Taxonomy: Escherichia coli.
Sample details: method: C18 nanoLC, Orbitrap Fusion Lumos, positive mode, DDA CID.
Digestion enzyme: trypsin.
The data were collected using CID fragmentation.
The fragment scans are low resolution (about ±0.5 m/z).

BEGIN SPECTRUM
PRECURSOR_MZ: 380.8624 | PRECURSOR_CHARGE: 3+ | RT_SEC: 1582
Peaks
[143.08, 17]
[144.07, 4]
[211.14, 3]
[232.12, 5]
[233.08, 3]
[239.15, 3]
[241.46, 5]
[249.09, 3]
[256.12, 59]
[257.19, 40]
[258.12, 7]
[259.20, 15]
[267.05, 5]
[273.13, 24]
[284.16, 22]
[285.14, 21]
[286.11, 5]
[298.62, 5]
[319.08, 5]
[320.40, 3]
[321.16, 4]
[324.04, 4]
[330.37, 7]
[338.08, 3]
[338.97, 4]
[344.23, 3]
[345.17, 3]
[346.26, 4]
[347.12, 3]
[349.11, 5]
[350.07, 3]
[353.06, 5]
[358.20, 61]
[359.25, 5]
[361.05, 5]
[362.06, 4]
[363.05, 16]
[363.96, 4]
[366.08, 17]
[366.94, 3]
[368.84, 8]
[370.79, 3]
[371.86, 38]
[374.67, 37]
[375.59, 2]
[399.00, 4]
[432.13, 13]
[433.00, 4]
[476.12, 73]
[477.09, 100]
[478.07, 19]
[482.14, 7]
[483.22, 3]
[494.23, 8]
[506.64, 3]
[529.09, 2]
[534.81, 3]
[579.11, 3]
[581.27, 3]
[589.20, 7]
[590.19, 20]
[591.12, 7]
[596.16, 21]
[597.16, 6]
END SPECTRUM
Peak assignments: 319.08 is y3 +N[Deamidated]GK, 482.14 is y4 +Y, 596.16 is y5 +N, 432.13 is b4, 273.13 is b5++ +L, 433.00 is b4 13C, 597.16 is y5 13C
Best hit: KGM[Oxidation]VLNYN[Deamidated]GK (confidence 75%)
Precursor neutral mass: 1139.565 Da